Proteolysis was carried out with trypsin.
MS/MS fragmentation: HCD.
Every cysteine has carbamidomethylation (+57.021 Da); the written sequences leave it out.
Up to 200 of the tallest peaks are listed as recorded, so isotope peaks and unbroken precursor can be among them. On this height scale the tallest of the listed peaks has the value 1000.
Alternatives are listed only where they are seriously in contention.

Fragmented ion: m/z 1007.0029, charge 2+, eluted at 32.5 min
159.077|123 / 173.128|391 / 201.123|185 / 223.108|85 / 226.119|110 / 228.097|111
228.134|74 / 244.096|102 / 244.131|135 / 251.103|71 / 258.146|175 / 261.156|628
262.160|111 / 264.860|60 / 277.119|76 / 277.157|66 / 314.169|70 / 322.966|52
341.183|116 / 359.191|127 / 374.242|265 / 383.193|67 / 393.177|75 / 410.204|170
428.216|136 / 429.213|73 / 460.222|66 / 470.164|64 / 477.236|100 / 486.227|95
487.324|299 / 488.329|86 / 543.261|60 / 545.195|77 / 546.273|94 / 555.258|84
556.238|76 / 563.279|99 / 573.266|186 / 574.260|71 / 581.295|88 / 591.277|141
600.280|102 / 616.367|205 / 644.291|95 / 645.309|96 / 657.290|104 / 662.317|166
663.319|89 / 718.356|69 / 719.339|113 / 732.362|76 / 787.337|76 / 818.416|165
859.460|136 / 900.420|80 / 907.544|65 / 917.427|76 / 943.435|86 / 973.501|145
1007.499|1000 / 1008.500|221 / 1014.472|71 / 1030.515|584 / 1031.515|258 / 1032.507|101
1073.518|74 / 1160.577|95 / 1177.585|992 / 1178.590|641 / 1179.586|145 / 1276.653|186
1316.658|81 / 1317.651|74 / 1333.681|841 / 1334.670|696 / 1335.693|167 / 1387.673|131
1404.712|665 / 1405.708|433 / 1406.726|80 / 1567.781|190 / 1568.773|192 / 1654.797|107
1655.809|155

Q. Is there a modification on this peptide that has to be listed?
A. Negative.

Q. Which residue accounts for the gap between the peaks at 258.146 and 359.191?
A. The distance between the peaks is 101.045, which fits the residue mass of threonine (T), 101.048.

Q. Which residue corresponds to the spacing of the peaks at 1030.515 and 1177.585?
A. Spacing 147.070 -> phenylalanine (F), residue mass 147.068.

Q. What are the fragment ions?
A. y2 261.156 | y3 374.242 | y4 487.324 | y5 616.367 | y7 859.460 | y8 973.501 | y9 1030.515 | y10 1177.585 | y11 1276.653 | y12 1333.681 | y13 1404.712 | y14 1567.781 | y15 1654.797 | b2 201.123 | b3 258.146 | b4 359.191 | y2-NH3 244.131 | y10-NH3 1160.577 | y12-NH3 1316.658 | y13-NH3 1387.673 | b4-H2O 341.183 | b5-H2O 428.216 | b6-H2O 591.277 | b7-H2O 662.317 | b8-H2O 719.339 | b9-H2O 818.416 | a2 173.128 | int GT 159.077 | int SY-CO 223.108 | int IN 228.134 | int SY 251.103 | y2 iso1 262.160 | y4 iso1 488.329 | b7-H2O iso1 663.319 | y9 iso1 1031.515 | y10 iso1 1178.590 | y10 iso2 1179.586 | y12-NH3 iso1 1317.651 | y13 iso1 1405.708 | y14 iso1 1568.773 | y15 iso1 1655.809

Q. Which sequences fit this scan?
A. SLGTSYAGVFGNNEELINK - almost certain